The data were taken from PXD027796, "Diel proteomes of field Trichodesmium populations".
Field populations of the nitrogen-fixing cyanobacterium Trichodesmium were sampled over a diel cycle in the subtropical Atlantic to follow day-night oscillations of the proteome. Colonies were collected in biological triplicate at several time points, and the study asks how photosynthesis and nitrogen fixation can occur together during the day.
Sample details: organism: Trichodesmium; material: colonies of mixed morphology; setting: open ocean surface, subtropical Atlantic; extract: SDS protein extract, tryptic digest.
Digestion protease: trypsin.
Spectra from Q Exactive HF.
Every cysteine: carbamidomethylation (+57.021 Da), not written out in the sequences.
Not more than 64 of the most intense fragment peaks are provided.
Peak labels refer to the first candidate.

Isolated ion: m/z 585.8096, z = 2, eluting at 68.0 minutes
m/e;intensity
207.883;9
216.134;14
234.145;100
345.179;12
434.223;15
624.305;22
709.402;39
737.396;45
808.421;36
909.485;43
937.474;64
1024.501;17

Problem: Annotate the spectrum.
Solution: {"234.145": "y2", "937.474": "b8", "737.396": "b6", "808.421": "b7", "624.305": "b5", "1024.501": "b9", "434.223": "y4", "216.134": "y2-H2O", "345.179": "y3-H2O"}

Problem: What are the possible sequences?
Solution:
* (pyro)-QLRENIAESK (99%)

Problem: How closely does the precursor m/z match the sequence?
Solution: Calculated m/z 585.8093 implies an error of +0.5 ppm.